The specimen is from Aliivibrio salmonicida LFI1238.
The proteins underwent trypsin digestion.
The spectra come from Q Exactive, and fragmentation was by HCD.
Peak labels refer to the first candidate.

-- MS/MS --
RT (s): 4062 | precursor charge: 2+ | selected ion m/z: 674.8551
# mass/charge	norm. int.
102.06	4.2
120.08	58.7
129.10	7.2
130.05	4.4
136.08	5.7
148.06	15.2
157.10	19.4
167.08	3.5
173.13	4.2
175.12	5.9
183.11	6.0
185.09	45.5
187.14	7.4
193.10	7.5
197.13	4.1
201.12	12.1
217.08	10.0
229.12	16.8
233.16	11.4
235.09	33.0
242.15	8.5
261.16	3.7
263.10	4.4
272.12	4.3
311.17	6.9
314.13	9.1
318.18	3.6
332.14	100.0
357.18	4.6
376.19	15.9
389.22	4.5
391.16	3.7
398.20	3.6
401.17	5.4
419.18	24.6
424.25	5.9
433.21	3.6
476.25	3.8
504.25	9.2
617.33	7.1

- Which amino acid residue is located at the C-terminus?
  Residue: glutamate (E).

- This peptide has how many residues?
  It contains 13 residues.

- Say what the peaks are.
  y(1)+: 148.06
y(2)+: 235.09
y(3)+: 332.14
y(4)+: 419.18
b(2)+: 229.12
b(3)+: 376.19
b(6)+: 617.33
y(1)-H2O+: 130.05
y(2)-H2O+: 217.08
y(3)-H2O+: 314.13
y(4)-H2O+: 401.17
a(2)+: 201.12
internal SP-CO: 157.10
internal SP-H2O: 167.08
internal SP: 185.09
internal FI-CO: 233.16
internal IGA: 242.15
internal FI: 261.16
internal DF: 263.10
internal SPS: 272.12
internal FIG: 318.18
internal FIGA: 389.22
internal DFIG: 433.21
imm E: 102.06
imm F: 120.08

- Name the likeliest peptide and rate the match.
  LDFIGALSLSPSE - very strong, 99%

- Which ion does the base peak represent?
  The signal at m/z 332.14 corresponds to y(3)+, namely the last 3 residues (PSE), charge 1+.